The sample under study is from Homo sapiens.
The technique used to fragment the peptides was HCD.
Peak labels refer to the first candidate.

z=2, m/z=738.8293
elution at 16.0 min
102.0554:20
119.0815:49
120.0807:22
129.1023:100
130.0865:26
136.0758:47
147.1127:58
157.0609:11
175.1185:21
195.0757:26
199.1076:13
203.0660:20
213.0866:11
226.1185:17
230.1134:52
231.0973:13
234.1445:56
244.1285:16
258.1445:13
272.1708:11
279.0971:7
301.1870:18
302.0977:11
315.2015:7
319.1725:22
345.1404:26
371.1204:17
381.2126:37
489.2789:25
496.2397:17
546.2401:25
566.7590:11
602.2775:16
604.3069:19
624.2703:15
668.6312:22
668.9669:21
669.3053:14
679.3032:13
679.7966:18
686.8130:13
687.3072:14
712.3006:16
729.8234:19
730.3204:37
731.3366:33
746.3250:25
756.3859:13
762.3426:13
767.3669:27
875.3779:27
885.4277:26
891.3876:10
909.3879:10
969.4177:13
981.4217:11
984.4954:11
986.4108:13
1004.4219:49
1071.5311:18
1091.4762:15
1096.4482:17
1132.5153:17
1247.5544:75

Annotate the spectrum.
147.11 y1, 234.14 y2, 381.21 y3, 496.24 y4, 875.38 y7, 1004.42 y8, 1132.52 y9, 566.76 y9^2, 624.27 y10^2, 230.11 b2, 345.14 b3, 602.28 b5, 981.42 b8, 1096.45 b9, 129.10 y1-18, 130.09 y1-17, 986.41 y8-18, 679.30 y11-18^2, 679.80 y11-17^2, 213.09 b2-17, 729.82 precursor-18^2, 730.32 precursor-17^2, 244.13 internal N[+0.9840]K, 258.14 internal KE, 279.10 internal YD, 102.06 Imm-E, 120.08 Imm-F, 136.08 Imm-Y

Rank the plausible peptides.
{"TQN[+0.9840]KEESYDFSK": "very strong, 99%"}